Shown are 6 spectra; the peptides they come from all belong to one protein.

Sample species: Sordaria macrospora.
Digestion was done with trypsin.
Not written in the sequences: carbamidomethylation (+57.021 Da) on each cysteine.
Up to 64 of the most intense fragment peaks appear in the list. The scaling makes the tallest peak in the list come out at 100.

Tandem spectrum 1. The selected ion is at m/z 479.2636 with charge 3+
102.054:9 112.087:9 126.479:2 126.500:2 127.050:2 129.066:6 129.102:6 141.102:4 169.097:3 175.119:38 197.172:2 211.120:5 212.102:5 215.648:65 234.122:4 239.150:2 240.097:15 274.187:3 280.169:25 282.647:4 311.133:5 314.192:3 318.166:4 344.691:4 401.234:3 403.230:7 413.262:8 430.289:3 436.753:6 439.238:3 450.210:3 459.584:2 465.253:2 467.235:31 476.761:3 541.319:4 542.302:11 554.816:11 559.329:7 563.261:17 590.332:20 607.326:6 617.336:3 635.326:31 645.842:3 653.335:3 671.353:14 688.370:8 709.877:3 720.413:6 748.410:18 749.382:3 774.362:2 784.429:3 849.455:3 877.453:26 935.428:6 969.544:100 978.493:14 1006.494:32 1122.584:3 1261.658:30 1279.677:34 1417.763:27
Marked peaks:
y1 +R: 175.119
y3 +VR: 430.289
y3^2: 215.648
y4 +E: 559.329
y4^2: 280.169
y5 +E: 688.370
y5^2: 344.691
y6^2 +L: 401.234
y7^2 +A: 436.753
y8 +P: 969.544
b2 +(pyro)-QQ: 240.097
b3 +A: 311.133
b4 +R: 467.235
b4^2: 234.122
b5^2 +P: 282.647
b6 +A: 635.326
b6^2: 318.166
b7 +L: 748.410
b8 +E: 877.453
b9 +E: 1006.494
b11 +VR: 1261.658
y2-NH3: 314.192
y3-NH3: 413.262
y4-H2O: 541.319
y4-NH3: 542.302
y5-NH3: 671.353
y6-NH3: 784.429
y8-NH3^2: 476.761
y9-NH3^2: 554.816
y10-NH3^2: 590.332
b4-NH3: 450.210
a2: 212.102
a4: 439.238
a7: 720.413
a8: 849.455
a9: 978.493
int. PA-CO: 141.102
int. PA: 169.097
imm(E): 102.054
imm(R-NH3): 112.087
Potential peptides:
1. (pyro)-QQARPALEEVRR	0.99

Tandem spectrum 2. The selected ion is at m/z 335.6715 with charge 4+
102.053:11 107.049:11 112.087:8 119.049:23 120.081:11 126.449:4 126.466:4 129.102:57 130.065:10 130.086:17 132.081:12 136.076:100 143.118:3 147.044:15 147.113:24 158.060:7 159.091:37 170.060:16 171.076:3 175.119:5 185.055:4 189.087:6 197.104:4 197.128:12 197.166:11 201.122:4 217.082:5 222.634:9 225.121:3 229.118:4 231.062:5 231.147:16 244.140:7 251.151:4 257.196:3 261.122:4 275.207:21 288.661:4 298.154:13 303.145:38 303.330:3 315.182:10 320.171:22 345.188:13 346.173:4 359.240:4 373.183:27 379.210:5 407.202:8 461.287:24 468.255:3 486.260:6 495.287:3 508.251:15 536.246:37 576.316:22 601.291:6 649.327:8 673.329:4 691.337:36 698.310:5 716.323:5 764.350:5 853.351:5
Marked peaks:
y1 +K: 147.113
y2 +K: 275.207
y3 +W: 461.287
y3^2: 231.147
y4 +D: 576.316
y4^2: 288.661
y5 +D: 691.337
y5^2: 346.173
b2 +YR: 320.171
b3 +S: 407.202
b4 +E: 536.246
b5 +L: 649.327
b6 +D: 764.350
y1-H2O: 129.102
y1-NH3: 130.086
y2-H2O: 257.196
y3-NH3^2: 222.634
y5-H2O: 673.329
b2-NH3: 303.145
a3: 379.210
a4: 508.251
int. SE-CO: 189.087
int. LD-CO: 201.122
int. SE: 217.082
int. LD: 229.118
int. DD: 231.062
int. RS: 244.140
int. WK: 315.182
int. RSE: 373.183
imm(R-NH3): 112.087
imm(Y): 136.076
imm(W): 159.091
Potential peptides:
1. YRSELDDWKK	0.99

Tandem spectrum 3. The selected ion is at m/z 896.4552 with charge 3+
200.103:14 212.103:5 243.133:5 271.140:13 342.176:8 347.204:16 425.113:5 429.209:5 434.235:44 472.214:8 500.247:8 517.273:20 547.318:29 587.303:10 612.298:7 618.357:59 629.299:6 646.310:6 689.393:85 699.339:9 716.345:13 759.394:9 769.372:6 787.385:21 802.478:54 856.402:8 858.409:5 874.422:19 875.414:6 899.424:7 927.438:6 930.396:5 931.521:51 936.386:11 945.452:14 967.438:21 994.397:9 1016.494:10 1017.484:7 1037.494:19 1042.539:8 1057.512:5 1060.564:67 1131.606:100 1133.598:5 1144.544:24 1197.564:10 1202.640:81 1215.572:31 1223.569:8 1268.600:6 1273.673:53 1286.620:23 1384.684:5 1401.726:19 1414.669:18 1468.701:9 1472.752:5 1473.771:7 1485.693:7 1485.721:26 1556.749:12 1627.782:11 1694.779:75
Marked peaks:
y3 +TAR: 347.204
y4 +S: 434.235
y5 +L: 547.318
y6 +A: 618.357
y7 +A: 689.393
y8 +I: 802.478
y9 +E: 931.521
y10 +E: 1060.564
y11 +A: 1131.606
y12 +A: 1202.640
y13 +A: 1273.673
y14 +Q: 1401.726
y15 +A: 1472.752
b5: 587.303
b6 +E: 716.345
b7 +A: 787.385
b8 +S: 874.422
b9 +A: 945.452
b10 +A: 1016.494
b11 +Q: 1144.544
b12 +A: 1215.572
b13 +A: 1286.620
b14 +Q: 1414.669
b15 +A: 1485.721
b16 +A: 1556.749
b17 +A: 1627.782
y10-H2O: 1042.539
b7-H2O: 769.372
b8-H2O: 856.402
b9-H2O: 927.438
b12-H2O: 1197.564
b13-H2O: 1268.600
b14-NH3^2: 699.339
b15-NH3: 1468.701
int. AQ: 200.103
int. EL: 243.133
int. AAQ: 271.140
int. AAQA: 342.176
Potential peptides:
1. SKEELEASAAQAAQAAAEEIAALSTAR	0.99

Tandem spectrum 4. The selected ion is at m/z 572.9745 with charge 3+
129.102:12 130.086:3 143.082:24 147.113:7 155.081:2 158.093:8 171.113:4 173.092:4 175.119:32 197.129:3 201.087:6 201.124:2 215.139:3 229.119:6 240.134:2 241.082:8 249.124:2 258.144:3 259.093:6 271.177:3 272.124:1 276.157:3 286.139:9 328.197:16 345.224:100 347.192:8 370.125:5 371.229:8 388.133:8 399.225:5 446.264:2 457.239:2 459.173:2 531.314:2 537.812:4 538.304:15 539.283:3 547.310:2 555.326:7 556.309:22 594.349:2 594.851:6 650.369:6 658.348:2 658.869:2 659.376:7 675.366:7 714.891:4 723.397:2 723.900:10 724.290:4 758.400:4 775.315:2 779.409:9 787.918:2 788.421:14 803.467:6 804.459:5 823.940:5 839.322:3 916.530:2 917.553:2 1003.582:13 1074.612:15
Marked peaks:
y1 +K: 147.113
y2 +E: 276.157
y3 +A: 347.192
y4 +V: 446.264
y5 +T: 547.310
y6 +Q: 675.366
y7 +K: 803.467
y8 +L: 916.530
y9 +S: 1003.582
y10 +A: 1074.612
y10^2: 537.812
y11^2 +I: 594.349
y12^2 +E: 658.869
y13^2 +E: 723.397
y14^2 +E: 787.918
b2 +AA: 143.082
b3 +E: 272.124
y1-H2O: 129.102
y1-NH3: 130.086
y2-H2O: 258.144
y6-NH3: 658.348
y12-NH3^2: 650.369
y13-NH3^2: 714.891
y14-NH3^2: 779.409
int. EEE-H2O: 370.125
int. EEE: 388.133
int. AEEE: 459.173
Potential peptides:
1. AAEEEIASLKQTVAEK	0.99

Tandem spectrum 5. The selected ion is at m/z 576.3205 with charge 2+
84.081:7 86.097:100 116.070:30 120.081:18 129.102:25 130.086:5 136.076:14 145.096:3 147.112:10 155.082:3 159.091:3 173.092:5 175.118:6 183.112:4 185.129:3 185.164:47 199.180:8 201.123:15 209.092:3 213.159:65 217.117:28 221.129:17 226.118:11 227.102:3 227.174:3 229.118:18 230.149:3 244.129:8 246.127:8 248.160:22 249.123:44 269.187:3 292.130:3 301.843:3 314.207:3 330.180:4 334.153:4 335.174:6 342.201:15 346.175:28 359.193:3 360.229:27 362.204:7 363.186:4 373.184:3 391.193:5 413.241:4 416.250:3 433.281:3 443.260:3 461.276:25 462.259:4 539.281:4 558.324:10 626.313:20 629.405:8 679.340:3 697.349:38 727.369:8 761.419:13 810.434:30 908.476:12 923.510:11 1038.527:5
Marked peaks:
y1 +K: 147.112
y2 +T: 248.160
y4 +YQ: 539.281
y5 +S: 626.313
y6 +A: 697.349
y7 +L: 810.434
y8 +I: 923.510
y8^2: 462.259
b2 +LD: 229.118
b3 +I: 342.201
y1-H2O: 129.102
y1-NH3: 130.086
y2-H2O: 230.149
y3-NH3: 359.193
y6-H2O: 679.340
a2: 201.123
a3: 314.207
int. DILA: 413.241
imm(K-NH3): 84.081
imm(L/I): 86.097
imm(Y): 136.076
Potential peptides:
1. LDILASYQTK	0.99

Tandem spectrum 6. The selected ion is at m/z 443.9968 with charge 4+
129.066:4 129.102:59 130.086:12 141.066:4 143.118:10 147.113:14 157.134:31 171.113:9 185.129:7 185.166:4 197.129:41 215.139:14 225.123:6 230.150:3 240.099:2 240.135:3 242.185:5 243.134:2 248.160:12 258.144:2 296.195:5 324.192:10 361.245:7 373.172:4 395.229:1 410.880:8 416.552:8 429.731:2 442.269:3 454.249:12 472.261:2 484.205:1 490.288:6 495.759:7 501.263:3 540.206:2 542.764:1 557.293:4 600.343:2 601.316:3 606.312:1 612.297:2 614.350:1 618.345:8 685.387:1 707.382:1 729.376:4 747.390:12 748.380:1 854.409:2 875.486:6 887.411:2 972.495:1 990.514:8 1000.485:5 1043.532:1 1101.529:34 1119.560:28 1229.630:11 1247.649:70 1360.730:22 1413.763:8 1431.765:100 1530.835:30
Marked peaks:
y1 +K: 147.113
y2 +T: 248.160
y3 +L: 361.245
y4 +E: 490.288
y5 +Q: 618.345
y6 +E: 747.390
y7 +K: 875.486
y8 +D: 990.514
y8^2: 495.759
y9 +E: 1119.560
y10 +K: 1247.649
y10^3: 416.552
y11 +L: 1360.730
y11^3: 454.249
y12 +A: 1431.765
y13 +V: 1530.835
b2 +EL: 243.134
y1-H2O: 129.102
y1-NH3: 130.086
y2-H2O: 230.150
y5-NH3: 601.316
y6-H2O: 729.376
y7-NH3^2: 429.731
y8-H2O: 972.495
y10-H2O: 1229.630
y12-H2O: 1413.763
y12-H2O^2: 707.382
b2-H2O: 225.123
b3-H2O: 324.192
b4-H2O: 395.229
a2: 215.139
int. VA-CO: 143.118
int. AL-CO: 157.134
int. VA: 171.113
int. AL: 185.129
int. KE-H2O: 240.135
int. LK: 242.185
int. KE: 258.144
int. KED: 373.172
int. ALKE: 442.269
int. KEDK: 501.263
Potential peptides:
1. ELVALKEDKEQELTK	0.99

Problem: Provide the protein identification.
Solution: MEI5 protein (SMACR_08410, A0A8S8ZLR3).

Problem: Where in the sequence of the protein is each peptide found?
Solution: YRSELDDWKK (127-136), ELVALKEDKEQELTK (220-234), SKEELEASAAQAAQAAAEEIAALSTAR (278-304), AAEEEIASLKQTVAEK (390-405), LDILASYQTK (451-460), QQARPALEEVRR (786-797).

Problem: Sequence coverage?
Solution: Together they cover 90 out of 880 residues (10%).